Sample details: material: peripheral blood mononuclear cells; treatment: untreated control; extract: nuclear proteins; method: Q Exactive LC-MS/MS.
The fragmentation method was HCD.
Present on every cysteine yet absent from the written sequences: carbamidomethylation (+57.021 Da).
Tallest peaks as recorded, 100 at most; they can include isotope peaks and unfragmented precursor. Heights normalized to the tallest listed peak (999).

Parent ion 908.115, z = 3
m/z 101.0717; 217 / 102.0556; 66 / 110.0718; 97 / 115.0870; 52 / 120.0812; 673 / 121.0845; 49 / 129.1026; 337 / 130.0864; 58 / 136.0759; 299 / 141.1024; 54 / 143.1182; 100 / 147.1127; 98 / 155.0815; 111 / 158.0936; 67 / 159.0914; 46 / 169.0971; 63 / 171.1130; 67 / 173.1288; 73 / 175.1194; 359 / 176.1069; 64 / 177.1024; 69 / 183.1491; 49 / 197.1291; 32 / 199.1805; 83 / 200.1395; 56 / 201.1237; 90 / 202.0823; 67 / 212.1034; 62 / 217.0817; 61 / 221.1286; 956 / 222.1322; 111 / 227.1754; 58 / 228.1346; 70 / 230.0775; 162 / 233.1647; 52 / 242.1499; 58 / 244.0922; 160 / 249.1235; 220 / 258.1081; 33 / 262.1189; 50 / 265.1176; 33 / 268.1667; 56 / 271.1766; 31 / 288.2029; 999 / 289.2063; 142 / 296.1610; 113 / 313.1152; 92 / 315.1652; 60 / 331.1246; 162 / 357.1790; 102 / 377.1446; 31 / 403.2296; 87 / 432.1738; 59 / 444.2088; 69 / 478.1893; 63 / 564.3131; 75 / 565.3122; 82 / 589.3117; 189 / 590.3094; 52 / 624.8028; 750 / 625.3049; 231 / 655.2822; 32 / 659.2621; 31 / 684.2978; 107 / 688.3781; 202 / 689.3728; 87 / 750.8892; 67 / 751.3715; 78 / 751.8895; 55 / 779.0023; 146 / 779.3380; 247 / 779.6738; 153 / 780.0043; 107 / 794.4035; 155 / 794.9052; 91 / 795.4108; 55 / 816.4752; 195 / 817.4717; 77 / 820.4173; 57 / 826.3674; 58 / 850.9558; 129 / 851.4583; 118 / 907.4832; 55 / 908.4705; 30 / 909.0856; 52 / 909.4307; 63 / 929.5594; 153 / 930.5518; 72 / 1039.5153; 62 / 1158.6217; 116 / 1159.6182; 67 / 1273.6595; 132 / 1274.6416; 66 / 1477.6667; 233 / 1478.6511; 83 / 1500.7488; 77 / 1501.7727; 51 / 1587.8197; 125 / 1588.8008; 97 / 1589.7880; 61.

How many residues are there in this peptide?
It has 24 residues.

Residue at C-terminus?
Arginine, symbol R.

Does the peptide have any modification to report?
No modification to report.

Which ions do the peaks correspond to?
175.1194 (y1), 288.2029 (y2), 403.2296 (y3), 589.3117 (y4), 688.3781 (y5), 816.4752 (y6), 929.5594 (y7), 1158.6217 (y9), 1273.6595 (y10), 750.8892 (y13 2+), 1587.8197 (y14), 794.4035 (y14 2+), 850.9558 (y15 2+), 249.1235 (b2), 478.1893 (b4), 158.0936 (y1-NH3), 271.1766 (y2-NH3), 221.1286 (a2), 143.1182 (internal-GI-CO), 171.1130 (internal-GI), 173.1288 (internal-IS-CO), 199.1805 (internal-II-CO), 201.1237 (internal-IS), 202.0823 (internal-SGG), 217.0817 (internal-DT), 227.1754 (internal-II), 228.1346 (internal-GGI), 230.0775 (internal-ND), 242.1499 (internal-QI), 244.0922 (internal-DQ), 262.1189 (internal-FN), 313.1152 (internal-NDT-H2O), 315.1652 (internal-ISGG), 331.1246 (internal-NDT), 357.1790 (internal-DQI), 377.1446 (internal-FND), 432.1738 (internal-TSDQ), 444.2088 (internal-SDQI), 101.0717 (Q immonium), 120.0812 (F immonium), 159.0914 (W immonium), 121.0845 (F immonium iso1), 222.1322 (a2 iso1), 289.2063 (y2 iso1), 590.3094 (y4 iso1), 794.9052 (y14 2+ iso1), 795.4108 (y14 2+ iso2), 817.4717 (y6 iso1), 851.4583 (y15 2+ iso1), 1159.6182 (y9 iso1)

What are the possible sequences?
TFNDTSDQIISGGIDNDIKVWDLR [0.99]

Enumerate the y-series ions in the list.
y1, y2, y3, y4, y5, y6, y7, y9, y10, y13, y14 and y15.

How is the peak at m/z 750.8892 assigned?
m/z 750.8892 is y13 2+: the last 13 residues (GGIDNDIKVWDLR), charge 2+.

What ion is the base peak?
m/z 288.2029 is due to y2, that is, the last 2 residues (LR), charge 1+.

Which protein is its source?
U5 small nuclear ribonucleoprotein 40 kDa protein (SNRNP40, Q96DI7), residues 200 to 223.